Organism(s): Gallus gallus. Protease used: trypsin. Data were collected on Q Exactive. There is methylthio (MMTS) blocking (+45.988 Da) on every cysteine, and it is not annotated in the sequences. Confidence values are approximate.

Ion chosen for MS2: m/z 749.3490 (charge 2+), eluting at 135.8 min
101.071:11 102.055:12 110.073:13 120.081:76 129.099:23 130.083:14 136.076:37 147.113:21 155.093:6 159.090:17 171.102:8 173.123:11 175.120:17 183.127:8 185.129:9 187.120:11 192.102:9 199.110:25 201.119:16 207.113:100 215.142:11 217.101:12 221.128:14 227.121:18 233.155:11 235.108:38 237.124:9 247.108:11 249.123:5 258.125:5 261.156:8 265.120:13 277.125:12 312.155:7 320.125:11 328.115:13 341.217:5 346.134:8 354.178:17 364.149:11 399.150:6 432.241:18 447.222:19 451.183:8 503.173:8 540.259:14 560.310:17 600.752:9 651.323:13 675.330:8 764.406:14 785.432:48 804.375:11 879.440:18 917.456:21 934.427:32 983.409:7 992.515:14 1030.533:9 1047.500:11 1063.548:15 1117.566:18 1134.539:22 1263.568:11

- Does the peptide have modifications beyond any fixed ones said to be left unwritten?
  None.

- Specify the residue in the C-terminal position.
  Lysine, written K.

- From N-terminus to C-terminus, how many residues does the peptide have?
  A total of 12 residues.

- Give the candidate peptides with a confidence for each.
  SFESLCPQQWVK
Posterior probability: 0.99

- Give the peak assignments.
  [(147.113, "y1"), (560.310, "y4"), (785.432, "y6"), (934.427, "y7"), (1047.500, "y8"), (1134.539, "y9"), (1263.568, "y10"), (235.108, "b2"), (364.149, "b3"), (451.183, "b4"), (217.101, "b2-H2O"), (346.134, "b3-H2O"), (207.113, "a2"), (354.178, "internal-PQQ"), (503.173, "internal-CPQQ"), (540.259, "internal-PQQW"), (101.071, "imm(Q)"), (102.055, "imm(E)"), (120.081, "imm(F)"), (159.090, "imm(W)")]
Looks chimeric with: GDFLALDLGGTNFR (2+, m/z 748.38): y1 175.120, b3 320.125, y6 651.323, y7 764.406, y9 992.515, y10 1063.548